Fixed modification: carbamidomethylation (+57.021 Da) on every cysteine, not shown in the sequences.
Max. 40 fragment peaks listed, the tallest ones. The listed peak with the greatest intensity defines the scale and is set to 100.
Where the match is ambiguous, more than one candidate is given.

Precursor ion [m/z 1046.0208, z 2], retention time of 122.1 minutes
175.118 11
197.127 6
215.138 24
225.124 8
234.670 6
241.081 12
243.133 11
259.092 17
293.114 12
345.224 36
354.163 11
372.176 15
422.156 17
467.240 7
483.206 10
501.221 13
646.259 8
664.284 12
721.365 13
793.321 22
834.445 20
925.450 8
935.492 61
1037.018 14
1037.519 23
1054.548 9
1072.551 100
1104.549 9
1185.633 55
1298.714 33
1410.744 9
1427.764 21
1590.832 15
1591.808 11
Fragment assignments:
175.118	y1
345.224	y3
721.365	y6
834.445	y7
935.492	y8
1072.551	y9
1185.633	y10
1298.714	y11
1427.764	y12
1590.832	y13
243.133	b2
372.176	b3
501.221	b4
664.284	b5
793.321	b6
1054.548	y9-H2O
1410.744	y12-NH3
225.124	b2-H2O
354.163	b3-H2O
483.206	b4-H2O
215.138	a2
1037.018	precursor-H2O^2+
1037.519	precursor-NH3^2+
241.081	internal EE-H2O
259.092	internal EE
293.114	internal EY
422.156	internal EEY
Shortlist: {"EIEEYELLHTLNFDAVR": "99%"}
Formula: C94H143N23O31; Error: -2.4 ppm; Share of listed intensity explained: 92%; Cleavages seen: 12 of 16; Organism: Homo sapiens; Order not fixed by the main ion series: E1-I2, N12-D14, A15-V16

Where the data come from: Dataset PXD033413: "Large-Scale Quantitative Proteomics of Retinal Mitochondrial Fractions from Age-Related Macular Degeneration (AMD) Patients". Origin (species): Homo sapiens. Sample details: material: retinal pigment epithelium, organelle-enriched fraction; clinical group: early AMD (Minnesota Grading System stage 2). Proteins were proteolysed with trypsin. Data were collected on Orbitrap Fusion Lumos.